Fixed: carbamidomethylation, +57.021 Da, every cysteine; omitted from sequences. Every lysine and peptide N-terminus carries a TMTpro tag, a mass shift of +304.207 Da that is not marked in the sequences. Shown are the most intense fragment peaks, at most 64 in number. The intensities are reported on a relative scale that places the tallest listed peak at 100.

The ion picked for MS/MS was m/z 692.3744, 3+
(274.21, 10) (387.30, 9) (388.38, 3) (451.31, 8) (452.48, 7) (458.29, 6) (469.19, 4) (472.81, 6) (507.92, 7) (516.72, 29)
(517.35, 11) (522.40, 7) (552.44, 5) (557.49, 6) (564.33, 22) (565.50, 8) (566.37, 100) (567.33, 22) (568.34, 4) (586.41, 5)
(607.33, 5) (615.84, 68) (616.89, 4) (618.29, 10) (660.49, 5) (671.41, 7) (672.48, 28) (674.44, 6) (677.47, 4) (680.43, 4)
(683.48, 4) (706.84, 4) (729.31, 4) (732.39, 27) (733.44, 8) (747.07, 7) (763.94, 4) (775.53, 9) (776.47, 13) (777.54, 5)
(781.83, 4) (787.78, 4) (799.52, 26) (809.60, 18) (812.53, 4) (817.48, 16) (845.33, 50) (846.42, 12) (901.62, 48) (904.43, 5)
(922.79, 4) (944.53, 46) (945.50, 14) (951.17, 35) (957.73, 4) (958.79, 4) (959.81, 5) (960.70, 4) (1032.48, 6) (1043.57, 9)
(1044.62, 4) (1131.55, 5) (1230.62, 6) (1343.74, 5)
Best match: MQPDQQVVINCAIVR
Est. probability: 0.99
Mods: only the fixed ones; Formula: C82[13C]7H152N24[15N]2O26S2; Monoisotopic mass: 2074.0988 Da; Error: +1.2 ppm; Matched intensity: 73%; Backbone bonds with an ion: 12 of 14; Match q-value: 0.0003; From protein: Vasodilator-stimulated phosphoprotein (VASP, P50552); Precursor neutral mass: 2074.101 Da; Residues the ladder does not order: M1-Q2, P3-D4
Interpreted peaks:
m/z 566.37: b7^2+
m/z 615.84: b8^2+
m/z 845.33: y7 or b12^2+
m/z 901.62: b13^2+
m/z 944.53: y8
m/z 951.17: b14^2+
m/z 516.72: b6^2+
m/z 672.48: b9^2+
m/z 732.39: y6
m/z 564.33: b2
m/z 809.60: b11^2+
m/z 945.50: y8 isotope
m/z 776.47: b4
m/z 274.21: y2
m/z 618.29: y5
m/z 1043.57: y9
m/z 387.30: y3
m/z 565.50: b2 isotope
m/z 733.44: y6 isotope
m/z 522.40: y9^2+
m/z 472.81: y8^2+
m/z 1230.62: b8
m/z 1032.48: b6
m/z 458.29: y4
m/z 1131.55: b7
m/z 586.41: y10^2+
m/z 1343.74: b9
m/z 777.54: b4 isotope
m/z 904.43: b5
m/z 1044.62: y9 isotope
m/z 729.31: b10^2+

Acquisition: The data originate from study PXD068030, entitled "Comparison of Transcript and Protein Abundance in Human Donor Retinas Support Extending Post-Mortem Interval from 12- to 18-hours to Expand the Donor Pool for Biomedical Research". Sample origin: Homo sapiens. The sample: material: retina (macular punch inferior to fovea); mixed in multiplex: post-mortem interval 12 h and 18 h, 7 donors; fraction: high pH fraction 23% acetonitrile. The proteins had been digested by trypsin. Tandem mass spectra were obtained on Orbitrap Eclipse by means of CID fragmentation. Fragments were measured at unit resolution, so match them within 0.5 m/z.